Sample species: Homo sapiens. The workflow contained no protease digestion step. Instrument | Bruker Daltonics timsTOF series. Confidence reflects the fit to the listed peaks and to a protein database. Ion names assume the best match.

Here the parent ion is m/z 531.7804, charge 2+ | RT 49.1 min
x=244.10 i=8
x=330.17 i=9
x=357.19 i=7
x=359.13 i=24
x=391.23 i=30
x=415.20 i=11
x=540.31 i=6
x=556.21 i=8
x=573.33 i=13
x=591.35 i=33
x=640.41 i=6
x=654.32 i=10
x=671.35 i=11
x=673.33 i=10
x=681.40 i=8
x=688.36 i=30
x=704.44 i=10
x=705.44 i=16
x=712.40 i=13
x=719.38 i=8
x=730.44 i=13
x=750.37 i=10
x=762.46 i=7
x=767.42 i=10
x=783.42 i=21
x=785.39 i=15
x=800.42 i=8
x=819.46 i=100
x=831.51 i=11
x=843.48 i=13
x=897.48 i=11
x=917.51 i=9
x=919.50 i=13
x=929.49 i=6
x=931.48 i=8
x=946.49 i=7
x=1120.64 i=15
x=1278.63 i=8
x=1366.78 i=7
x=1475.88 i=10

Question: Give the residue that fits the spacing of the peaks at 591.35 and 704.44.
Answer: Gap 113.09: leucine or isoleucine (L/I), residue mass 113.08.

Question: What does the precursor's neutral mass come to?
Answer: By the relation M = (m/z − 1.00728) × 2, M is 1061.546 Da.

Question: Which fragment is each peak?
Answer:
| m/z | ion |
|---|---|
| 819.46 | y7 |
| 591.35 | y5 |
| 391.23 | y3 |
| 359.13 | b3 |
| 573.33 | y5-H2O |
| 415.20 | int. WDL |
| 704.44 | y6 |
| 654.32 | b6-H2O |
| 931.48 | b8 |
| 244.10 | b2 |
| 800.42 | b7 |

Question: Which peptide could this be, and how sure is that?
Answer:
  GWDLTVKML [almost certain, 99%]

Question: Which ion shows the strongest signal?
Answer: m/z 819.46 = y7; the last 7 residues (DLTVKML), charge 1+.

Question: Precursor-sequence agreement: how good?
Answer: Calculation gives m/z 531.7863, hence an error of -11.0 ppm.